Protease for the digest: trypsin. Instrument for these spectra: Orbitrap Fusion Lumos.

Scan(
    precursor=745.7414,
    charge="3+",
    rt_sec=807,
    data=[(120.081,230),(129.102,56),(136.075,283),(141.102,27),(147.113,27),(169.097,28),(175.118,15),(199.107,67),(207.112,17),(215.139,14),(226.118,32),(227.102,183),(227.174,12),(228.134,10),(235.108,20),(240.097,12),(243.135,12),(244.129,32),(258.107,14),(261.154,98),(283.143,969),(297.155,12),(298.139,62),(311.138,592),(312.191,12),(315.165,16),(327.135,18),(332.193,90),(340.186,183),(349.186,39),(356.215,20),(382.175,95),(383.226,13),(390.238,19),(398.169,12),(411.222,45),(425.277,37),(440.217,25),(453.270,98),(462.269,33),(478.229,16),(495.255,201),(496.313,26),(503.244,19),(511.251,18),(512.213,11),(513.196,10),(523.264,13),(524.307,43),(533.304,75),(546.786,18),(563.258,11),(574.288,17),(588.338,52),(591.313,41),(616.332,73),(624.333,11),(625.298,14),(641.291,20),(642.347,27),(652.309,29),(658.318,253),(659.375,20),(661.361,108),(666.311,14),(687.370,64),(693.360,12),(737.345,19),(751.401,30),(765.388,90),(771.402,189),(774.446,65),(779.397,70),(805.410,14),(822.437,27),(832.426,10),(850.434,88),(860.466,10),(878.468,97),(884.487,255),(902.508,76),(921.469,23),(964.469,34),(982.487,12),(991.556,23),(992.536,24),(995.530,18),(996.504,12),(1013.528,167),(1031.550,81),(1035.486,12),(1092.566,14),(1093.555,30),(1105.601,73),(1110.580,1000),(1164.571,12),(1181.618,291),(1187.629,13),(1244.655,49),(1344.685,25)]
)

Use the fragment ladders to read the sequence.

Precursor m/z 745.7414 at 3+ works out to 2234.202 Da neutral mass.

Take water plus a proton (19.018) as the start and read the y series from the C-terminus:
y1 175.118: +156.100 = R
y3 349.186: +174.068 = tentatively S + S
y4 462.269: +113.083 = L/I
y5 533.304: +71.035 = A
y6 661.361: +128.057 = Q
y7 774.446: +113.085 = L/I
y8 902.508: +128.062 = Q
y9 1031.550: +129.042 = E
y11 1187.629: +156.079 = a gap that could be G + V
y12 1244.655: +57.026 = G
What remains between the final y ion and the whole peptide (MH+)? 990.55 = a gap (residues unknown)

From the N-terminus, the b series, with one proton (1.007) as its origin:
b ion 523.264: +522.257 = a gap (residues unknown)
b ion 652.309: +129.045 = E
b ion 765.388: +113.079 = L/I
b ion 878.468: +113.080 = L/I
b ion 991.556: +113.088 = L/I
b ion 1105.601: +114.045 = tentatively N, or G + G

Given the precursor mass, the b ion at 1105.601 and the y ion at 1187.629 break bonds that are 57.01 apart: G
Given the precursor mass, the b ion at 1105.601 and the y ion at 1031.550 break bonds that are 99.07 apart: V

These steps get as far as [gap 522.257]ELLLGGVEQLQAL[gap 174.068]R, leaving the gaps open. Leu and Ile weigh the same, so both are written L.

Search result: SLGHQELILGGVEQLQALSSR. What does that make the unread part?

Gap 522.257 -> SLGHQ (522.255)
Gap 174.068 -> SS (174.064)
Its calculated mass is 2234.202 Da, and the precursor gives 2234.202.

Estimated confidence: near certain
Explained peaks: 175.118 y1; 349.186 y3; 462.269 y4; 523.264 b5; 533.304 y5; 652.309 b6; 661.361 y6; 765.388 b7; 774.446 y7; 860.466 b8-H2O; 878.468 b8; 884.487 y8-H2O; 902.508 y8; 991.556 b9; 1013.528 y9-H2O; 1031.550 y9; 1105.601 b11; 1187.629 y11; 1244.655 y12